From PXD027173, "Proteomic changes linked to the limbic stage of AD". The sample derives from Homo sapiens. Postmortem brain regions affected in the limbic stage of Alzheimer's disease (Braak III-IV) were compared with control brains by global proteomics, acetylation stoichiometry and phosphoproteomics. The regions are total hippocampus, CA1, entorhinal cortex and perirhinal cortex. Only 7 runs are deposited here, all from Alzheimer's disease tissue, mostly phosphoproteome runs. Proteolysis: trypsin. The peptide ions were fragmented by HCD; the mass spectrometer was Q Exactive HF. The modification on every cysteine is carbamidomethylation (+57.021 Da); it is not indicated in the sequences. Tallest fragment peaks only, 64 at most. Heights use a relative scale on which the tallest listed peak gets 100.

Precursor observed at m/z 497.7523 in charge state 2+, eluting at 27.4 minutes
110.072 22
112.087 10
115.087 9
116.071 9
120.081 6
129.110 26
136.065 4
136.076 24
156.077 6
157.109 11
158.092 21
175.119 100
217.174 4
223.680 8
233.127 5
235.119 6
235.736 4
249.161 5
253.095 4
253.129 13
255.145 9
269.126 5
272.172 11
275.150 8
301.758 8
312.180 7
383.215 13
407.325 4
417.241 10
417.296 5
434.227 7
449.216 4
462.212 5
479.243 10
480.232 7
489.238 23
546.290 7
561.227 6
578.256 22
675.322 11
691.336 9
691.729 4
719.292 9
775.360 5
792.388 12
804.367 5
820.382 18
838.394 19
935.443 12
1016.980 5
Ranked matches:
#1 RYEELER (90%)
Chemical formula: C42H67N13O15 | Theoretical neutral mass: 993.4880 Da | Observed mass: 993.490 Da | Order not fixed by the main ion series: none
Labelled peaks: 175.12 (y1), 417.24 (y3), 546.29 (y4), 675.32 (y5), 838.39 (y6), 449.22 (b3), 578.26 (b4), 691.34 (b5), 820.38 (b6), 157.11 (y1-H2O), 158.09 (y1-NH3), 561.23 (b4-NH3), 792.39 (a6), 489.24 (precursor-NH3++), 112.09 (R-NH3 immonium), 136.08 (Y immonium)